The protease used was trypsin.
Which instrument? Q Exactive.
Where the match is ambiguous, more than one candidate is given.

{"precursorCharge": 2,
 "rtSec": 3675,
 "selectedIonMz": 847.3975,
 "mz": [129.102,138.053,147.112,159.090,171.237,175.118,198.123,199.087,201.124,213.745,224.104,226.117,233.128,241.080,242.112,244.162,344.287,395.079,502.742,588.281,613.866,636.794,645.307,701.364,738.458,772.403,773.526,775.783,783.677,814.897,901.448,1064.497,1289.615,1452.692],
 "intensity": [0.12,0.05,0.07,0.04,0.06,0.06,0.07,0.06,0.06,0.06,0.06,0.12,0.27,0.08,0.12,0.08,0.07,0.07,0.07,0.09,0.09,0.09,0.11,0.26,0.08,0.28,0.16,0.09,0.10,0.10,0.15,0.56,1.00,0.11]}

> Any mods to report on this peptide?
No modification to report.

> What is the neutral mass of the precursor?
The neutral mass is 1692.780 Da, from (m/z − 1.00728) × 2.

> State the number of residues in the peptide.
15 residues.

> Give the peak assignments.
y1 (175.118), y5 (588.281), y6 (701.364), y7 (772.403), y8 (901.448), y9 (1064.497), y11 (1289.615), y11++ (645.307), y12 (1452.692), b3 (242.112), y11-NH3++ (636.794), b3-H2O (224.104), int(PQ-CO) (198.123), int(PQ) (226.117)

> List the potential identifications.
SGPYPQYEAINGQNR
Match confidence: 99%
Other possibilities: nothing close